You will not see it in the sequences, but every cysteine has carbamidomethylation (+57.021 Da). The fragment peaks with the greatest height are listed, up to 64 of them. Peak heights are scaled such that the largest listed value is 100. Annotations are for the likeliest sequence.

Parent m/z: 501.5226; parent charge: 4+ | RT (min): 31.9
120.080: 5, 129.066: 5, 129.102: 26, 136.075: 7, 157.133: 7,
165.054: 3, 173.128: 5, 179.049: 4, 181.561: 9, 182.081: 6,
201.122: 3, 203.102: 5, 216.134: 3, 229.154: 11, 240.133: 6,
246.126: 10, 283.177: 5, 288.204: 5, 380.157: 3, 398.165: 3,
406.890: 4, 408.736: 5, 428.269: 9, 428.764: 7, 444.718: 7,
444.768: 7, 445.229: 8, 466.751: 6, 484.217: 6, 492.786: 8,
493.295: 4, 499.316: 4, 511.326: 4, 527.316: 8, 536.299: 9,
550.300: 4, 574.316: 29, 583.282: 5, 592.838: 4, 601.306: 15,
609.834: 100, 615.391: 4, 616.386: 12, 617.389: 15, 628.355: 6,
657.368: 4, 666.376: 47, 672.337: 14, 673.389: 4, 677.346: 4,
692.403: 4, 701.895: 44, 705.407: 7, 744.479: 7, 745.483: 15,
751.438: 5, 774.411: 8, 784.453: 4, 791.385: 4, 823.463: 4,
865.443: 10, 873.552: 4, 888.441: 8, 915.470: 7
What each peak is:
mz,ion
550.300,y(4)
466.751,y(7)++ +PRE
574.316,y(9)++ +SK
609.834,y(10)++ +A
406.890,y(10)+++
666.376,y(11)++ +I
701.895,y(12)++ +A
823.463,y(15)++ +GSV
672.337,b(7)
536.299,b(11)++
915.470,y(7)-NH3
657.368,y(11)-H2O++
398.165,b(4)-NH3
484.217,b(5)-H2O
583.282,b(6)-H2O
216.134,int SK
120.080,F immonium
Putative IDs: {"NKDGSVAIASKPREVREF": "90%"}
Mods: none
Formula: C86H143N27O28
Calculated mass: 2002.0596 Da
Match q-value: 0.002
Organism: Homo sapiens
Residues whose order the peaks leave open: N1-D3, G4-V6, S10-K11, P12-E14, V15-F18

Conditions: In terms of species, the sample is from Homo sapiens. Proteolysis: chymotrypsin. MS2 spectra: HCD, acquired on Orbitrap Eclipse.